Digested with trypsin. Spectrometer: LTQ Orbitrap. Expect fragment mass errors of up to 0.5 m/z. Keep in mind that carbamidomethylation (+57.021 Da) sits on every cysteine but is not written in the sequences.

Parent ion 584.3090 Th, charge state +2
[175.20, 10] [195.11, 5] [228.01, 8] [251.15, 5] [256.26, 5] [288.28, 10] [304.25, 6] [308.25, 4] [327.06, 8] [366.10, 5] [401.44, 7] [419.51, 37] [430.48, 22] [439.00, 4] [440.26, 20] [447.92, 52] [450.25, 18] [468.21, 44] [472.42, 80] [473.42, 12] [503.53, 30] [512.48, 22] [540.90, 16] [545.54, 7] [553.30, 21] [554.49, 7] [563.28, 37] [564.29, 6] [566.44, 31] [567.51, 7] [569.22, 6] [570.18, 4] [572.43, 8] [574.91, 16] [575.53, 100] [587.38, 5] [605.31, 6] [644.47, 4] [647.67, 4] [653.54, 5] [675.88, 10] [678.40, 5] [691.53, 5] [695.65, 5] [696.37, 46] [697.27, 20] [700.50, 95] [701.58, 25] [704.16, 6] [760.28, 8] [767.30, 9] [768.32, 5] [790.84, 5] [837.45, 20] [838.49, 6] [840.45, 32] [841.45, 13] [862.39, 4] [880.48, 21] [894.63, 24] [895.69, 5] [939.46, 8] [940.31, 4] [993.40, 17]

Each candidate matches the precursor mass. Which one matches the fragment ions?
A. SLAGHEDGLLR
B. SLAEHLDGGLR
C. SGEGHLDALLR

Option: C; peptide: SGEGHLDALLR.

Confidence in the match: very high, 99%
Peak labels: [(175.20, "y1"), (288.28, "y2"), (401.44, "y3"), (472.42, "y4"), (587.38, "y5"), (700.50, "y6"), (837.45, "y7"), (419.51, "y7^2"), (894.63, "y8"), (447.92, "y8^2"), (512.48, "y9^2"), (540.90, "y10^2"), (468.21, "b5"), (696.37, "b7"), (767.30, "b8"), (880.48, "b9"), (503.53, "y9-18^2"), (256.26, "b3-18"), (450.25, "b5-18"), (563.28, "b6-18"), (678.40, "b7-18"), (862.39, "b9-18"), (440.26, "a5"), (553.30, "a6"), (575.53, "parent-18^2"), (473.42, "y4+i"), (564.29, "b6-18+i"), (697.27, "b7+i"), (701.58, "y6+i"), (768.32, "b8+i"), (838.49, "y7+i"), (895.69, "y8+i")]